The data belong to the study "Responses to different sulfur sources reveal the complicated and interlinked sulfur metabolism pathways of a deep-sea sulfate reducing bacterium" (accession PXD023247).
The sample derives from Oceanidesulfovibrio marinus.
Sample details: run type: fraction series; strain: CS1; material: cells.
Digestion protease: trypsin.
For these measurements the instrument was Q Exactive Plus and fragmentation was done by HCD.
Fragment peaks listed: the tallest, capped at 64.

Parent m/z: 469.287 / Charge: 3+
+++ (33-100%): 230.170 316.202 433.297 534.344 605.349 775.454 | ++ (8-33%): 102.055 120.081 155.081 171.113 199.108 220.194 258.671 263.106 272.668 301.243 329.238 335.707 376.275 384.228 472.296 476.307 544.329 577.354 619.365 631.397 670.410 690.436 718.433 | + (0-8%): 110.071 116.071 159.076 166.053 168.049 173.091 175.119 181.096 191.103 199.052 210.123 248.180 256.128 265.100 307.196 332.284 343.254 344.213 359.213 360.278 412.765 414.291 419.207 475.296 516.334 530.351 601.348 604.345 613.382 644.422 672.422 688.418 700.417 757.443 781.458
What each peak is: 376.275 [y1], 433.297 [y2], 534.344 [y3], 631.397 [y4], 316.202 [y4 2+], 688.418 [y5], 329.238 [b1], 476.307 [b2], 605.349 [b3], 718.433 [b4], 775.454 [b5], 516.334 [y3-H2O], 258.671 [y3-H2O 2+], 613.382 [y4-H2O], 307.196 [y4-H2O 2+], 670.410 [y5-H2O], 335.707 [y5-H2O 2+], 700.417 [b4-H2O], 757.443 [b5-H2O], 301.243 [a1], 577.354 [a3], 690.436 [a4], 155.081 [GP internal], 159.076 [TG internal], 171.113 [LG internal], 181.096 [PT-H2O internal], 199.108 [PT internal], 256.128 [GPT internal], 102.055 [Imm-E], 120.081 [Imm-F], 230.170 [tag ion]
Proposed sequence: [TMT6plex]-VFELGPTGK[TMT6plex] (99%)
Molecular formula: C60[13C]8H110N12[15N]2O17; Intensity explained: 75%; Backbone bonds with an ion: 8 of 8; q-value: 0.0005; Protein: 4Fe-4S dicluster domain-containing protein (DQK91_11450, A0A6P1ZG79); Taxon: Oceanidesulfovibrio marinus; Precursor neutral mass: 1404.839 Da